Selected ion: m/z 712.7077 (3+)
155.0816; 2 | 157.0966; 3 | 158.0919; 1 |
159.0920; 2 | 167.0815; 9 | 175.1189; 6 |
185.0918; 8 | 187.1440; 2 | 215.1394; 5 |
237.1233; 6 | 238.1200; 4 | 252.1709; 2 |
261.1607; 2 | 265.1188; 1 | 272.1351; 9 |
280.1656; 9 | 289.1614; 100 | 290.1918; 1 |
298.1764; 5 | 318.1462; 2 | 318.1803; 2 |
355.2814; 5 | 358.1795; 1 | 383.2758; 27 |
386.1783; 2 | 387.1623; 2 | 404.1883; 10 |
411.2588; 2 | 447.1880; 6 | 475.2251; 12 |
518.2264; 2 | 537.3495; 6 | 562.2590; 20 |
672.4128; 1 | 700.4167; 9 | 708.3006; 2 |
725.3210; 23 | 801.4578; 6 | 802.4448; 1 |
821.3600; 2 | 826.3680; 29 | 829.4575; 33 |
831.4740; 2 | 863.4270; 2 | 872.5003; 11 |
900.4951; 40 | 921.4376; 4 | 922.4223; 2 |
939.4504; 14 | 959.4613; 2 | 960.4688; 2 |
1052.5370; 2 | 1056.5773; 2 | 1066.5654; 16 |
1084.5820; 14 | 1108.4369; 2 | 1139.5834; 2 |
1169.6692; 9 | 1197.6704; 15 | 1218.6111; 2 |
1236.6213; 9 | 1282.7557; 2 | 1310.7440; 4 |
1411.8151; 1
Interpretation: RLIPGYEAPSILTYSAN(deam)NR (confidence 0.99)
Elemental formula: C95H150N26O30
Calculated mass: 2135.1011 Da
Intensity explained: 95%
Backbone bonds with an ion: 14 of 18
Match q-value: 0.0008
Organism: Helicobacter pylori
Residues whose order the peaks leave open: R1-I3, P4-G5, P9-S10
Ion assignments:
- int PG, 155.0816
- int PS-CO, 157.0966
- y1-NH3, 158.0919
- int PS-H2O, 167.0815
- y1, 175.1189
- int PS, 185.0918
- int LT-CO, 187.1440
- int LT, 215.1394
- int TY-CO, 237.1233
- y4 2+, 238.1200
- int TY, 265.1188
- y2-NH3, 272.1351
- int PSI-H2O, 280.1656
- y2, 289.1614
- int PSI, 298.1764
- int PGY, 318.1462
- a3, 355.2814
- b3, 383.2758
- y3-H2O, 386.1783
- y3-NH3, 387.1623
- y3, 404.1883
- int PSIL, 411.2588
- int PGYE, 447.1880
- y4, 475.2251
- int PGYEA, 518.2264
- b5, 537.3495
- y5, 562.2590
- b6, 700.4167
- y6-NH3, 708.3006
- y6, 725.3210
- a7, 801.4578
- y7, 826.3680
- b7, 829.4575
- a8, 872.5003
- b8, 900.4951
- y8-H2O, 921.4376
- y8-NH3, 922.4223
- y8, 939.4504
- y9, 1052.5370
- a10, 1056.5773
- b10-H2O, 1066.5654
- b10, 1084.5820
- a11, 1169.6692
- b11, 1197.6704
- y11-H2O, 1218.6111
- y11, 1236.6213
- a12, 1282.7557
- b12, 1310.7440

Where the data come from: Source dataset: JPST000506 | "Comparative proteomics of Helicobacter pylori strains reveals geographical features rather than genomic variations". Recorded for this sample: organism: Helicobacter pylori. Cleaved with trypsin.